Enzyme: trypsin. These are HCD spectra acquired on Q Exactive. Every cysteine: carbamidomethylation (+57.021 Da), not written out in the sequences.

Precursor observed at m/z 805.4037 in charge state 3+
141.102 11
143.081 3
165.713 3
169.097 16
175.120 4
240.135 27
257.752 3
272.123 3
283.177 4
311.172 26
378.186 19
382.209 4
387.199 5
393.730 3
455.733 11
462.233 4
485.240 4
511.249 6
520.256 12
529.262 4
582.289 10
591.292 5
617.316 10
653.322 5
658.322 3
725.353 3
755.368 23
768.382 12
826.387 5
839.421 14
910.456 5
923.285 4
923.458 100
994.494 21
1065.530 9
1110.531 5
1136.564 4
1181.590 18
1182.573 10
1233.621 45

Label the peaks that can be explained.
[(175.120, "y(1)+"), (387.199, "y(3)+"), (658.322, "y(6)+"), (755.368, "y(7)+"), (378.186, "y(7)++"), (923.458, "y(9)+"), (462.233, "y(9)++"), (994.494, "y(10)+"), (1065.530, "y(11)+"), (1136.564, "y(12)+"), (1233.621, "y(13)+"), (617.316, "y(13)++"), (529.262, "b(5)+"), (768.382, "b(8)+"), (839.421, "b(9)+"), (910.456, "b(10)+"), (455.733, "b(10)++"), (520.256, "b(11)++"), (1110.531, "b(12)+"), (1181.590, "b(13)+"), (591.292, "b(13)++"), (311.172, "b(3)-H2O+"), (511.249, "b(5)-H2O+"), (582.289, "b(13)-H2O++"), (141.102, "internal-AP-CO"), (143.081, "internal-AA"), (169.097, "internal-AP"), (240.135, "internal-APA"), (272.123, "internal-AAE"), (382.209, "internal-PAAAA")]

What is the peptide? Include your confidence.
AKEEAPAAAAEAAPAAAPAPAAEPN(+0.98)R [0.98]

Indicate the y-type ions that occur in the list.
y1, y3, y6, y7, y9, y10, y11, y12 and y13.